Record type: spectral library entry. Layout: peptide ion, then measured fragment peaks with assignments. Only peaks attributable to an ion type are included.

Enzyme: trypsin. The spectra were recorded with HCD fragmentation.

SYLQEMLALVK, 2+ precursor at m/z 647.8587
[129.10, 15] = y1-H2O|[130.09, 8] = y1-NH3|[136.08, 23] = Y immonium|[147.11, 17] = y1|[223.11, 100] = a2|[242.15, 11] = LQ internal|[246.18, 8] = y2|[251.10, 45] = b2|[316.17, 4] = MLA internal|[359.27, 8] = y3|
[430.31, 12] = y4|[445.21, 6] = EMLA internal|[543.39, 6] = y5|[674.43, 11] = y6|[803.47, 22] = y7|[914.51, 12] = y8-NH3|[931.53, 14] = y8|[1044.62, 10] = y9
Assignment confidence: almost certain

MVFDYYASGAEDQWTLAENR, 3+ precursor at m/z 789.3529
[120.08, 16] = F immonium|[129.07, 7] = GA internal|[136.08, 36] = Y immonium|[159.09, 80] = W immonium|[175.12, 15] = y1|[201.09, 7] = AE internal|[203.12, 64] = a2|[216.10, 7] = ASG internal|[231.12, 35] = b2|[244.09, 11] = DQ internal|
[263.10, 8] = FD internal|[272.14, 8] = y2-NH3|[289.16, 37] = y2|[299.14, 6] = YY-CO internal|[327.13, 9] = YY internal|[362.17, 7] = VFD internal|[373.14, 6] = EDQ internal|[398.17, 6] = YYA internal|[418.21, 25] = y3|[426.17, 13] = FDY internal|
[442.16, 10] = DYY internal|[489.24, 68] = y4|[493.21, 12] = b4|[513.20, 7] = DYYA internal|[602.33, 54] = y5|[628.28, 6] = a5|[656.28, 9] = b5|[703.38, 100] = y6|[819.34, 7] = b6|[889.46, 56] = y7|
[1000.50, 14] = y8-NH3|[1017.52, 12] = y8|[1132.54, 14] = y9|[1261.59, 9] = y10
Assignment confidence: almost certain

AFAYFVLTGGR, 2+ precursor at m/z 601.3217
[120.08, 100] = F immonium|[136.08, 41] = Y immonium|[175.12, 31] = y1|[191.12, 84] = a2|[207.11, 12] = AY-CO internal|[219.11, 100] = b2|[235.11, 10] = AY internal|[289.16, 13] = y3|[290.15, 44] = b3|[296.20, 19] = VLT-H2O internal|
[314.21, 11] = VLT internal|[382.18, 12] = FAY internal|[390.21, 25] = y4|[503.29, 42] = y5|[749.43, 82] = y7|[912.50, 46] = y8|[983.53, 53] = y9
Assignment confidence: almost certain